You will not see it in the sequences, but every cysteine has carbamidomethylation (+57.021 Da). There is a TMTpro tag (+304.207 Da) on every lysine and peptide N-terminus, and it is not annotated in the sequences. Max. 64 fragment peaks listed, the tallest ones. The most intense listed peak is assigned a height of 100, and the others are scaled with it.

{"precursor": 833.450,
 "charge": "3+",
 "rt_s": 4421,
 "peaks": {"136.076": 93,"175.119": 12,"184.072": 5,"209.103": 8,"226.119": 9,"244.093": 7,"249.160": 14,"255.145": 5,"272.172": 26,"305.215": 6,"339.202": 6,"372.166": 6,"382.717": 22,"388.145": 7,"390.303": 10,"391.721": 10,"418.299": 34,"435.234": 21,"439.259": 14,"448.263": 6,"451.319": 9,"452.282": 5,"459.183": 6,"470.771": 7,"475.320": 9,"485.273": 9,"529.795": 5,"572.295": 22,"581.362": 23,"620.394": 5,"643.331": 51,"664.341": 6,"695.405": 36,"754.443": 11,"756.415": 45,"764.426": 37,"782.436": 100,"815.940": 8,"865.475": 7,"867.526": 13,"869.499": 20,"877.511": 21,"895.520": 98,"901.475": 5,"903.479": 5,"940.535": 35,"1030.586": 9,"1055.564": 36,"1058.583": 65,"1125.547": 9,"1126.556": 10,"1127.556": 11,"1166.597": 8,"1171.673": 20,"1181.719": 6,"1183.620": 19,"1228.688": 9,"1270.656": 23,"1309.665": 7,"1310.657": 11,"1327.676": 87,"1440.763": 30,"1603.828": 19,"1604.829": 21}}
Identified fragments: 136.076 immonium Y; 175.119 y1; 209.103 internal AH; 244.093 internal QD; 255.145 y2-NH3; 272.172 y2; 305.215 cleaved tag; 372.166 internal AHY; 388.145 internal GSQD; 390.303 a1; 418.299 b1; 435.234 y3; 470.771 y8^2; 572.295 y4; 581.362 b2; 643.331 y5; 664.341 y12^2; 695.405 b3; 754.443 a4; 756.415 y6; 764.426 b4-H2O; 782.436 b4; 867.526 a5; 869.499 y7; 877.511 b5-H2O; 895.520 b5; 940.535 y8; 1030.586 a6; 1055.564 y9; 1058.583 b6; 1166.597 y10-NH3; 1171.673 b7; 1183.620 y10; 1228.688 b8; 1270.656 y11; 1309.665 y12-H2O; 1310.657 y12-NH3; 1327.676 y12; 1440.763 y13; 1603.828 y14; 1604.829 y14 13C
Leading candidate: IYNSIYIGSQDALIAHYPR (prob. 0.99)
PTMs: only the fixed ones
Molecular formula: C109[13C]7H177N27[15N]2O32
Share of listed intensity explained: 85%
Bonds covered: 18 of 18
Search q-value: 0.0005
From protein: Splicing factor 3B subunit 1 (Sf3b1, Q99NB9)
Protein's organism: Mus musculus
Precursor neutral mass: 2497.328 Da

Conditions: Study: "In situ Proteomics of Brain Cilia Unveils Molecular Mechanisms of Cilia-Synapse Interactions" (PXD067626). The sample material stems from Mus musculus. Conditions of this sample: extract: streptavidin-enriched biotinylated proteins; fraction: fraction 8. Protein cleavage by trypsin. Which fragmentation method? HCD.